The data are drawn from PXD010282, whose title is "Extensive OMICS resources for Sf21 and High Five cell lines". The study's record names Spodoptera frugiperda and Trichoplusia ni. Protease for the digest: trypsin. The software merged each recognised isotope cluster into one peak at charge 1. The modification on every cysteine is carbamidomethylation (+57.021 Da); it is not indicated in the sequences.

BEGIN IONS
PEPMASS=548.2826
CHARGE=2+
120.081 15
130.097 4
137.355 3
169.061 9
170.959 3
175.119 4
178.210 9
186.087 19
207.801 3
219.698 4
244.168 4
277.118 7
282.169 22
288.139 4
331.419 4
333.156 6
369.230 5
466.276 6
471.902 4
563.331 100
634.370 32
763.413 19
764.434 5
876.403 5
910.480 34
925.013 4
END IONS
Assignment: GQFEAPPPPR - 99%
PTMs: none | Matched intensity: 83% | Backbone bonds with an ion: 7 of 9 | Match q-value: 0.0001 | Precursor neutral mass: 1094.551 Da | Order not fixed by the main ion series: G1-Q2
Ions assigned:
m/z 563.331: y5
m/z 910.480: y8
m/z 634.370: y6
m/z 282.169: y5++
m/z 186.087: b2
m/z 763.413: y7
m/z 120.081: imm F
m/z 169.061: b2-NH3
m/z 277.118: internal-FE
m/z 466.276: y4
m/z 333.156: b3
m/z 369.230: y3
m/z 175.119: y1